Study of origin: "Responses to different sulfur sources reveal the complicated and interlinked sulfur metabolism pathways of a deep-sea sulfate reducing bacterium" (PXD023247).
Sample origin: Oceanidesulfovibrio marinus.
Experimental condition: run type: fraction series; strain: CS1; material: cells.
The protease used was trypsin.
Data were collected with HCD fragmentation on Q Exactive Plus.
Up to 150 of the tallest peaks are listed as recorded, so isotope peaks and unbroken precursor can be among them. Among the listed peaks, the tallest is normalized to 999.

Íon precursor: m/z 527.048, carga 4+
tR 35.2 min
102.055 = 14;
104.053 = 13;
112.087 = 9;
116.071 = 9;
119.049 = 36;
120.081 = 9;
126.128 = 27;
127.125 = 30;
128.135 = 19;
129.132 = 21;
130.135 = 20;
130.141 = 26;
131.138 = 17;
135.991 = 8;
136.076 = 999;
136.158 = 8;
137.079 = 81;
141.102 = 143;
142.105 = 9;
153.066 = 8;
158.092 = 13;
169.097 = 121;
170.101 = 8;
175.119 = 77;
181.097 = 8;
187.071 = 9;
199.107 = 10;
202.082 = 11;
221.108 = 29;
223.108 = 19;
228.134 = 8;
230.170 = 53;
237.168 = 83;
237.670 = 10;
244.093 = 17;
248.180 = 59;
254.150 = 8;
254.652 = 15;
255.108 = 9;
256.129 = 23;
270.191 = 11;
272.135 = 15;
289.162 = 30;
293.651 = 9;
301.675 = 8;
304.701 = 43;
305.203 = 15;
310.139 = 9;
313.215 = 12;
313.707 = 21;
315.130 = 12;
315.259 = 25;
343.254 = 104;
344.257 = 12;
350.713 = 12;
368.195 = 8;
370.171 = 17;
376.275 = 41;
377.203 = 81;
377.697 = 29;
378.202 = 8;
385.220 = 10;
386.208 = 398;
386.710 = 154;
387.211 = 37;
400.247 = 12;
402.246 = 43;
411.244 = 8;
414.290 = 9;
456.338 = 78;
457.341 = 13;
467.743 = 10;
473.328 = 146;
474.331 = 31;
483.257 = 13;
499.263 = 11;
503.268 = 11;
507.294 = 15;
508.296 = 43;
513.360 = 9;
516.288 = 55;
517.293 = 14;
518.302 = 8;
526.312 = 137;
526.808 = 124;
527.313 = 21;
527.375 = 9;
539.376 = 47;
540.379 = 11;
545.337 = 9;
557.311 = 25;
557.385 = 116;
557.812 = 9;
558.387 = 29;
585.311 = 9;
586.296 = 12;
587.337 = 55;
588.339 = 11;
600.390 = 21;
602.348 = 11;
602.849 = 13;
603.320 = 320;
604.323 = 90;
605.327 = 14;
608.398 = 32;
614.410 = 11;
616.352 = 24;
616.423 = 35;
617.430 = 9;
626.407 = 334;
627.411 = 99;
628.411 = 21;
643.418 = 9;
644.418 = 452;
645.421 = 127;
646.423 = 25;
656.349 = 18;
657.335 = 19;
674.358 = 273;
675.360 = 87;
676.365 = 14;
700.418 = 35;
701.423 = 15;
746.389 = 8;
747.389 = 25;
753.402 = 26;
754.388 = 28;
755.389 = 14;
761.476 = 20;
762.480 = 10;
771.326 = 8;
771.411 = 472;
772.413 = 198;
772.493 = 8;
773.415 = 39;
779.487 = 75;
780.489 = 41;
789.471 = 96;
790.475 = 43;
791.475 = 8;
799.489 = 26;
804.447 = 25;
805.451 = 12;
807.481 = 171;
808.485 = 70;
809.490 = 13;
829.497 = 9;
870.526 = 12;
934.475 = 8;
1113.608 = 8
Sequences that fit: {"[TMT6plex]-ATGQIVANEYGGELPK[TMT6plex]": "high, 90%"}
Elemental formula: C88[13C]8H155N21[15N]2O29; Monoisotopic mass: 2104.1570 Da; Explained intensity: 23%; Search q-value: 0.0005; Protein match: Endonuclease III (nth, A0A6P1ZGH1); Observed mass: 2104.163 Da
Annotation: y1 (376.275); y2 (473.328); y2^2+ (237.168); y6 (829.497); b4 (587.337); b5 (700.418); b6 (799.489); b7 (870.526); b9 (1113.608); internal GGE (244.093); internal ANE (315.130); immonium E (102.055); immonium Y (136.076); whole tag (230.170); reporter ion (126.128); reporter ion (127.125); reporter ion (128.135); reporter ion (129.132); reporter ion (130.135); reporter ion (130.141); reporter ion (131.138); immonium Y 13C (137.079); y2^2+ 13C (237.670); y2 13C (474.331); b4 13C (588.339); b5 13C (701.423)